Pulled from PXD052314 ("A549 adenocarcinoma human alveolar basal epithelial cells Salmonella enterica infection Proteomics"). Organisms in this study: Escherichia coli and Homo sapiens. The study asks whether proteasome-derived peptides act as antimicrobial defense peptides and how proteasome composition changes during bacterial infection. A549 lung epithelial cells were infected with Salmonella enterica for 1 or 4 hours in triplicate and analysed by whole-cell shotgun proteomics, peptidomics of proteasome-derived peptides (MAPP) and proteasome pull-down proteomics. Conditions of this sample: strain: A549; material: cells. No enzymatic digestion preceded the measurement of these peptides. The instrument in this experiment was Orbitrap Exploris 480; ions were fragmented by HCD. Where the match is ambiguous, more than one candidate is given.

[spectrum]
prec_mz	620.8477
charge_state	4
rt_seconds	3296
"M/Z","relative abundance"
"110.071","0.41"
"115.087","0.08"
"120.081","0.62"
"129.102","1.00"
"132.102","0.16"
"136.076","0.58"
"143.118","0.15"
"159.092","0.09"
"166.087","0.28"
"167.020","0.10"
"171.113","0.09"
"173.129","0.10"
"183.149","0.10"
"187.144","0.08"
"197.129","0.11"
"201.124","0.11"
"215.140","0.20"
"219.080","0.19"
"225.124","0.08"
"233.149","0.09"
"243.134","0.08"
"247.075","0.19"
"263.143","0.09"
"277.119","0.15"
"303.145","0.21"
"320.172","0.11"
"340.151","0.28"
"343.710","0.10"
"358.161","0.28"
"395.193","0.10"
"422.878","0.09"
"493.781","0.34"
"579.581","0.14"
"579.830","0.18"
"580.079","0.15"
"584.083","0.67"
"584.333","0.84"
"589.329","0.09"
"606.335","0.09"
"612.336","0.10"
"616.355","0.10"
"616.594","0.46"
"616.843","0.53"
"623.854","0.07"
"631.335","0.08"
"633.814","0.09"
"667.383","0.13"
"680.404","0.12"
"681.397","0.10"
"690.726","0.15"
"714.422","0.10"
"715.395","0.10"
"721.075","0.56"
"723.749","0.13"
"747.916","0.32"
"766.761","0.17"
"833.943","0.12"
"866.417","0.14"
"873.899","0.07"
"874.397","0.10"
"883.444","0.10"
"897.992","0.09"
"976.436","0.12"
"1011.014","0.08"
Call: YRPIRKGDIFLVRGGMRAVEF (0.90)
Chemical formula: C113H182N34O27S
Theoretical neutral mass: 2479.3634 Da
Precursor error: -0.7 ppm
Bond coverage: 9 of 20
Protein match: Transitional endoplasmic reticulum ATPase (VCP, P55072)
Residues: 143-163
Measured neutral mass: 2479.362 Da
Explained peaks: 120.081 [immonium F] | 136.076 [immonium Y] | 166.087 [y1] | 277.119 [y2-H2O] | 303.145 [b2-NH3] | 320.172 [b2] | 343.710 [b5^2+] | 493.781 [b8^2+] | 580.079 [y20^4+] | 616.355 [precursor-H2O^4+] | 616.594 [precursor-NH3^4+] | 616.843 [precursor-NH3^4+ 13C] | 623.854 [b10^2+] | 680.404 [b11^2+] | 721.075 [y19^3+] | 747.916 [y13^2+] | 833.943 [y15^2+] | 866.417 [y8] | 897.992 [y16^2+]